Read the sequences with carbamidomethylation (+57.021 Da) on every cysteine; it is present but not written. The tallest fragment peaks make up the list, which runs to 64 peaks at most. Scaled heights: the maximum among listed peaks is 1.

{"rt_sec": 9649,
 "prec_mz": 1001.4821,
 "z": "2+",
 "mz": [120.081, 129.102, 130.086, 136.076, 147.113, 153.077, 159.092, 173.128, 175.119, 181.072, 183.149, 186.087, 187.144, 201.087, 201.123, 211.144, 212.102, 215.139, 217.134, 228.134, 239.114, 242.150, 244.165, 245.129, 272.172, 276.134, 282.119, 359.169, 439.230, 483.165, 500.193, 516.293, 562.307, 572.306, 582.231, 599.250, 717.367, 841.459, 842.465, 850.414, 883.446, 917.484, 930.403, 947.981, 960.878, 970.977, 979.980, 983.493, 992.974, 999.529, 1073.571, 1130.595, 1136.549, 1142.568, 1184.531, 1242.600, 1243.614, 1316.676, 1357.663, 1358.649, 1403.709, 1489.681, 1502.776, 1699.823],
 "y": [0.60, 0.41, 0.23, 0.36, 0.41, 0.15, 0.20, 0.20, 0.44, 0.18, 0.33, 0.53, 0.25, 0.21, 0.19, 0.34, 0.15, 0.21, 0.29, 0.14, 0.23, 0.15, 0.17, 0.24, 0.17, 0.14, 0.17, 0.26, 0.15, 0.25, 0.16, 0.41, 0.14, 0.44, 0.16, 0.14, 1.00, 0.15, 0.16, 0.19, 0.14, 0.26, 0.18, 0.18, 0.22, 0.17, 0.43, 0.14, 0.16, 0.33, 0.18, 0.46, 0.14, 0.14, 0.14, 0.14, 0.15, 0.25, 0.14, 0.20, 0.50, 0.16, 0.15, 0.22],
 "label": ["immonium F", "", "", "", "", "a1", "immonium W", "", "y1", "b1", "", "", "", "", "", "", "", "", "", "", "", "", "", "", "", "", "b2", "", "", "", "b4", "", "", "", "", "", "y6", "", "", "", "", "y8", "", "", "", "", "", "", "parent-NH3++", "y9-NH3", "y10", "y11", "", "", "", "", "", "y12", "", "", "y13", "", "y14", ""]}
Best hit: [Carbamyl]-HTAM[Oxidation]VSWGGVSIPNSPFR - more likely than not, 80%
Neutral mass: 2000.950 Da

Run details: The sample was sourced from Homo sapiens. Recorded for this sample: strain: SUM159; material: cancer cells; resistance: MZ1-resistant; extract: total proteome. Proteins were digested with trypsin. Fragment ions were generated by HCD.